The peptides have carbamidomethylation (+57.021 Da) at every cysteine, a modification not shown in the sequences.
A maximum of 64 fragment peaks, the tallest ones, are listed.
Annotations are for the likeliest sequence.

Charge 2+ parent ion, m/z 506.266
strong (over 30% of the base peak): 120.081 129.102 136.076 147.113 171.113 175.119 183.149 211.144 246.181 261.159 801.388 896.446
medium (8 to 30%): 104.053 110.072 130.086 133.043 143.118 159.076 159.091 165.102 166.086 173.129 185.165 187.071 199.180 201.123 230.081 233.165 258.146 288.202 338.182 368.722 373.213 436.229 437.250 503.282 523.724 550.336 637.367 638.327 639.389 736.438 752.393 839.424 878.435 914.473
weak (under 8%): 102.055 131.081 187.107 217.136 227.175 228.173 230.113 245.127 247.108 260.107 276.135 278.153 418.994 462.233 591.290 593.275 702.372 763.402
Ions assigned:
ion	m/z
y1 +R	175.119
y6	638.327
y7 +Y	801.388
y8 +I	914.473
b2 +PI	211.144
y2-17	245.127
a2	183.149
imm Y	136.076
Matches:
1) PIYGYGVSR, confident
Modifications: none
Bond coverage: 4 of 8
Observed mass: 1010.517 Da
Residues whose order the peaks leave open: G4-S8

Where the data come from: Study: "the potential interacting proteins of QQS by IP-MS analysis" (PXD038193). Biological source: Arabidopsis thaliana. Conditions of this sample: material: anthers; time: flower stage 12-15; genotype: QQS overexpression (35S:QQS-Flag); extract: anti-FLAG immunoprecipitation. Protein digestion was performed with trypsin. These are HCD spectra acquired on LTQ.